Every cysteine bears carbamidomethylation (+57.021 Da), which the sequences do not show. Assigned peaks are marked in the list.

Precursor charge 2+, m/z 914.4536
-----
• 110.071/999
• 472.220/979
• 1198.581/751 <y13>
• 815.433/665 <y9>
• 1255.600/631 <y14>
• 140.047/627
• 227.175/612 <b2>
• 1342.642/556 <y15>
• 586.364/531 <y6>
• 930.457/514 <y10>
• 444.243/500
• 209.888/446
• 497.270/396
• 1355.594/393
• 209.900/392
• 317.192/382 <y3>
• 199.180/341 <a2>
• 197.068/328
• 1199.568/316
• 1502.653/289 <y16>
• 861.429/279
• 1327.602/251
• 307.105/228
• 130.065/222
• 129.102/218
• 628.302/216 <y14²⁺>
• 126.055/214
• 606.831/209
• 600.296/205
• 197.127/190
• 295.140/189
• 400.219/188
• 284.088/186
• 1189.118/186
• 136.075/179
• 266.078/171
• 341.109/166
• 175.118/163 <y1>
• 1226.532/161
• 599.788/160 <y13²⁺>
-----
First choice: ILVCSGPGNN[+0.9840]GGDGLVAAR
Certainty: high
Alternatives: none
Mods: deamidation on N10 | Chemical formula: C75H126N24O27S | Theoretical neutral mass: 1826.8945 Da | Bonds covered: 10 of 18 | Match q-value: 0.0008 | Source protein: NAD(P)H-hydrate epimerase (LOC116286251, A0A6P8H803) | Protein positions: 95-113

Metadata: This sample is of Actinia fragacea origin. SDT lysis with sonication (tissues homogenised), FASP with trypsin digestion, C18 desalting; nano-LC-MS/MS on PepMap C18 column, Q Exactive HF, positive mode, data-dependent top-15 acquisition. Conditions of this sample: extract: SDT buffer protein extract, trypsin digest. The protease used was trypsin. Mass spectrometer: Q Exactive HF. Fragmentation method: HCD.